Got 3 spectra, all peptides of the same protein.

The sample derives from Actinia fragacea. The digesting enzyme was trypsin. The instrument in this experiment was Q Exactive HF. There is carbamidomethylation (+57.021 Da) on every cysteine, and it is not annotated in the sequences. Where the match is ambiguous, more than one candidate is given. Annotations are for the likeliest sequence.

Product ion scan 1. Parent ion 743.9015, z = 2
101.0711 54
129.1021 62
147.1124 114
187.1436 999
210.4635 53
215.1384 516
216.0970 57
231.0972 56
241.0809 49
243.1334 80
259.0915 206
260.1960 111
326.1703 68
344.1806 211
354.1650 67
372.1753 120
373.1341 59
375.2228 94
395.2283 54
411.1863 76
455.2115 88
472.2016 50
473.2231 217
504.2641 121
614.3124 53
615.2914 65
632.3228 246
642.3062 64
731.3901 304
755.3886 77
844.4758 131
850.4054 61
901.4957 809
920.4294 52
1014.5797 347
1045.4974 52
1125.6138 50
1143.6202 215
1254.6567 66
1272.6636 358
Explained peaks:
immonium Q: 101.0711
y1-H2O+: 129.1021
y1+: 147.1124
a2+: 187.1436
b2+: 215.1384
int(EE-CO): 231.0972
int(EE-H2O): 241.0809
int(LE): 243.1334
int(EE): 259.0915
y2+: 260.1960
b3-H2O+: 326.1703
b3+: 344.1806
int(LEE-H2O): 354.1650
int(LEE): 372.1753
int(QED): 373.1341
y3+: 375.2228
b4-H2O+: 455.2115
int(VQED): 472.2016
b4+: 473.2231
y4+: 504.2641
y5-H2O+: 614.3124
y5-NH3+: 615.2914
y5+: 632.3228
y6+: 731.3901
y7+: 844.4758
y8+: 901.4957
y9+: 1014.5797
y10-H2O+: 1125.6138
y10+: 1143.6202
y11-H2O+: 1254.6567
y11+: 1272.6636
Ranking:
1. TLEELGLVQEDIK: 0.99

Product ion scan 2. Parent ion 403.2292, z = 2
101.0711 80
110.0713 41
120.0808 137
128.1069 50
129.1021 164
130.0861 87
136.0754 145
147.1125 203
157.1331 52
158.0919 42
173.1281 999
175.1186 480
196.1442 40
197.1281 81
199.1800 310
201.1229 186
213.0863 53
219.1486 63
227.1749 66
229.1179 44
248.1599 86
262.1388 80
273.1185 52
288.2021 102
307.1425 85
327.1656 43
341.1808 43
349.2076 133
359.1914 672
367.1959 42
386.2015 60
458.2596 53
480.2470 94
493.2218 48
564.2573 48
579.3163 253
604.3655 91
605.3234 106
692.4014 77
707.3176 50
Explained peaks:
immonium F: 120.0808
y1-H2O+: 129.1021
y1-NH3+: 130.0861
y1+: 147.1125
a2+: 173.1281
int(VP): 197.1281
b2+: 201.1229
int(PD): 213.0863
y2+: 262.1388
y3-H2O+: 341.1808
y3+: 359.1914
y4+: 458.2596
y5+: 605.3234
Ranking:
1. TVFVPDK: 0.90

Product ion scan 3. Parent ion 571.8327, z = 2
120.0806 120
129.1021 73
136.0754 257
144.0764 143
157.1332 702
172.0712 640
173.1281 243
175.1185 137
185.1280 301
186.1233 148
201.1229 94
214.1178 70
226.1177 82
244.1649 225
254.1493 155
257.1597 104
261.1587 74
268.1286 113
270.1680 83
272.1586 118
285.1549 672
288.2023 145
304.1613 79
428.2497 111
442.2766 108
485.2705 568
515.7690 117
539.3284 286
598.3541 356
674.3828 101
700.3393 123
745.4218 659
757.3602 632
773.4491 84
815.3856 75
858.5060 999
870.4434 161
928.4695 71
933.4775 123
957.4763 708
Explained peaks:
immonium F: 120.0806
y1-H2O+: 129.1021
a2+: 144.0764
b2+: 172.0712
y2+: 244.1649
a3+: 257.1597
int(IF): 261.1587
b3-NH3+: 268.1286
b3+: 285.1549
y4+: 428.2497
y5+: 485.2705
y6+: 598.3541
y7+: 745.4218
y8+: 858.5060
Ranking:
1. NGIIFIGPSPK: 0.99
Apparently also in the isolation window: AISLGSFQYR, charge 2, m/z 571.30; its peaks: y1+ 175.1185, b2+ 185.1280, b3+ 272.1586, y5+ 700.3393, y6+ 757.3602, y7+ 870.4434, y8+ 957.4763

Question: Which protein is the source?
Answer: Pyruvate carboxylase (LOC116302224, A0A6P8IKJ8, Actinia tenebrosa).

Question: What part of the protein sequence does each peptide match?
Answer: NGIIFIGPSPK (147-157), TLEELGLVQEDIK (369-381), TVFVPDK (1102-1108).

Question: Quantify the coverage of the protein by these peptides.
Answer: 3% coverage, from 31 of 1197 residues.